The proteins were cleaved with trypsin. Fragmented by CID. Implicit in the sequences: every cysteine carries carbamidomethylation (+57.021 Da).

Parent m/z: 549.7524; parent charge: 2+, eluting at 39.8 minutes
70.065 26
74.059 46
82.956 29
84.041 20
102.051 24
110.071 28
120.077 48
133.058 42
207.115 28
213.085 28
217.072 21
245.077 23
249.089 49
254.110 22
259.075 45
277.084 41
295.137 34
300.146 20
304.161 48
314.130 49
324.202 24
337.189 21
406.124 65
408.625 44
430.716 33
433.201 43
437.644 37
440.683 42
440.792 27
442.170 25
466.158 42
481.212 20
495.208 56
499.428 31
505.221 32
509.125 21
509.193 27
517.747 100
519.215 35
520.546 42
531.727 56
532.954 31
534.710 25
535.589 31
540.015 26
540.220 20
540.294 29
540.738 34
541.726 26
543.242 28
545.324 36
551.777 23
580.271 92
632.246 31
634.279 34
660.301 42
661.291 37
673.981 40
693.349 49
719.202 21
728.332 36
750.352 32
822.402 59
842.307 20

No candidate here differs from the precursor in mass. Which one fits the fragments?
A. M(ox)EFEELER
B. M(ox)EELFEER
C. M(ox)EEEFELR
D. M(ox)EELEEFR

Select B (M(ox)EELFEER).

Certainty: probable
Fragment ions: b_2-CH4SO at 213.085; a_2 at 249.089; b_2-H2O at 259.075; b_2 at 277.084; y_2 at 304.161; b_3 at 406.124; y_3 at 433.201; b_4 at 519.215; precursor-H2O 2+ at 540.738; y_4 at 580.271; y_5 at 693.349; y_6 at 822.402